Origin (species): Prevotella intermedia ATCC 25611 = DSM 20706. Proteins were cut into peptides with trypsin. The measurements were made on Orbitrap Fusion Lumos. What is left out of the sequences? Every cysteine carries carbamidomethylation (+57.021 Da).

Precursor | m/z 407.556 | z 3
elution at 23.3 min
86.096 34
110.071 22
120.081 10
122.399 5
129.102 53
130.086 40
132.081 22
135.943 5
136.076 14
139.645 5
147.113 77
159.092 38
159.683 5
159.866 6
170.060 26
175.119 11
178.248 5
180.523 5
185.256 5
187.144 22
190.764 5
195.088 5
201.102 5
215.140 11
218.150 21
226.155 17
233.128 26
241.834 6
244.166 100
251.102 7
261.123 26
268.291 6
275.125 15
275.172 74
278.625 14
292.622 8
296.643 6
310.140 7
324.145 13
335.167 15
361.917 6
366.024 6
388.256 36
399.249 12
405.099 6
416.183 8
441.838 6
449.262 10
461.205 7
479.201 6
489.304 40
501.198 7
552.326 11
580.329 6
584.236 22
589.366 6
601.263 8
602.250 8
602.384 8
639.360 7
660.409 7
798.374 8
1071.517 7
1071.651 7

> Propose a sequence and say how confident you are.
{"WHHGTLTIGAK": "99%"}

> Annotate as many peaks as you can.
* 86.096 = imm. L/I
* 110.071 = imm. H
* 129.102 = y1-H2O
* 130.086 = y1-NH3
* 147.113 = y1
* 159.092 = imm. W
* 187.144 = int(TL-CO)
* 195.088 = int(HG)
* 215.140 = int(TL)
* 218.150 = y2
* 275.125 = int(HH)
* 275.172 = y3
* 310.140 = b5²⁺
* 324.145 = b2
* 388.256 = y4
* 449.262 = y9²⁺
* 461.205 = b3
* 489.304 = y5
* 601.263 = b5-H2O
* 602.384 = y6

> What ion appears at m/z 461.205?
m/z 461.205, ion b3, the first 3 residues (WHH), charge 1+.

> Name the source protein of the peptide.
Capsule assembly Wzi family protein (CTM53_02080, A0AAJ3VDK2), residues 121 to 131; number of other genes with the same peptide: 11.

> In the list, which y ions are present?
y1, y2, y3, y4, y5, y6 and y9.

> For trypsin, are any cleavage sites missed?
No missed cleavages.